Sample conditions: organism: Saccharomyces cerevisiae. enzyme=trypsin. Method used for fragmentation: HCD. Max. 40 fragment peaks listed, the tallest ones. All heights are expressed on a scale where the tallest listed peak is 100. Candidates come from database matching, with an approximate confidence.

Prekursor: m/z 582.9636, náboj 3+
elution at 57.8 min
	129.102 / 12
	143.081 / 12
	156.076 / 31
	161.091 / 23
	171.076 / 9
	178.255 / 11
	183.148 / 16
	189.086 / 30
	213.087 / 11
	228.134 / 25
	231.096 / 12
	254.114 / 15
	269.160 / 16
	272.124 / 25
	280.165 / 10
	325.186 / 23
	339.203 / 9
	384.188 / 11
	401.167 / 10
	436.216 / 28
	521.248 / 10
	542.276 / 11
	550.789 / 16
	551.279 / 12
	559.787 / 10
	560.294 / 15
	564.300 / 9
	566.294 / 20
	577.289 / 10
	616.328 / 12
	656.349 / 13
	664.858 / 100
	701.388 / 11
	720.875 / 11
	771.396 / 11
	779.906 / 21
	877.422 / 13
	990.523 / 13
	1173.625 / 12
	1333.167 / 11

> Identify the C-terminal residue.
H (histidine).

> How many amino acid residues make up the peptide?
The peptide is 15 residues long.

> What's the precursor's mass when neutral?
1745.869 Da; that is (m/z − 1.00728) times 3.

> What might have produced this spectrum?
STTEPIQLNNKHDLH (confident)

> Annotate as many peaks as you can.
| m/z | ion |
|---|---|
| 664.858 | y11 2+ |
| 156.076 | y1 |
| 189.086 | b2 |
| 228.134 | internal LN |
| 272.124 | b3-H2O |
| 161.091 | a2 |
| 779.906 | y13 2+ |
| 269.160 | y2 |
| 550.789 | y9-H2O 2+ |
| 990.523 | y8 |
| 877.422 | y7 |
| 656.349 | y11-NH3 2+ |
| 551.279 | y9-NH3 2+ |
| 231.096 | internal TE |
| 616.328 | y10 2+ |
| 384.188 | y3 |
| 771.396 | y13-NH3 2+ |
| 213.087 | internal TE-H2O |
| 577.289 | prec-NH3 3+ |
| 401.167 | b4-H2O |
| 559.787 | y9 2+ |
| 521.248 | y4 |
| 339.203 | internal PIQ |
| 171.076 | b2-H2O |

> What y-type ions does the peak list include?
y1, y2, y3, y4, y7, y8, y9, y10, y11 and y13.

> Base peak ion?
That's y11 2+ at m/z 664.858, in other words the last 11 residues (PIQLNNKHDLH), charge 2+.

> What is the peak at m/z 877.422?
Ion: y7. m/z: 877.422. Corresponds to the last 7 residues (NNKHDLH), charge 1+.